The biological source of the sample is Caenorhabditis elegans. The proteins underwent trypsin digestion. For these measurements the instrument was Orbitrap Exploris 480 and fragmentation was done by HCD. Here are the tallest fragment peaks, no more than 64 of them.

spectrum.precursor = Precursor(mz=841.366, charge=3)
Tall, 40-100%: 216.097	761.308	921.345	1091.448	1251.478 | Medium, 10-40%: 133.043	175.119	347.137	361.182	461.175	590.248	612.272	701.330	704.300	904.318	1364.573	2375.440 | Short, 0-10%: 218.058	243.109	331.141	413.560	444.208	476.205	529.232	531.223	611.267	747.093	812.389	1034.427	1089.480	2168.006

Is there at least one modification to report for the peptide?
Yes, the peptide has carbamidomethylation on C13 and carbamidomethylation on C16.

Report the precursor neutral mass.
Evaluating 3 × (m/z − 1.00728) gives 2521.076 Da.

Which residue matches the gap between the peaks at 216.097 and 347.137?
The observed gap, 131.040, agrees with the residue mass of methionine (M), 131.040.

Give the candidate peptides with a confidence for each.
TNMPSVASQNQLC(cam)GLC(cam)GNNDGER
Probability: 99%

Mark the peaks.
133.04 (Imm-C(cam)), 175.12 (y1), 216.10 (b2), 218.06 (C(cam)G internal), 243.11 (QN internal), 331.14 (LC(cam)G internal), 347.14 (b3), 361.18 (y3), 461.18 (y8(2+)), 476.21 (y4), 531.22 (b5), 590.25 (y5), 612.27 (b6-H2O), 701.33 (b7), 704.30 (y6), 761.31 (y7), 904.32 (y8-NH3), 921.35 (y8), 1034.43 (y9), 1091.45 (y10), 1251.48 (y11), 1364.57 (y12)

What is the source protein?
Vitellogenin-3 (vit-3, Q9N4J2), residues 1423 to 1445 (not unique: other genes encoding it, 2).

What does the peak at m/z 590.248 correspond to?
That's y5 at m/z 590.248, in other words the last 5 residues (NDGER), charge 1+.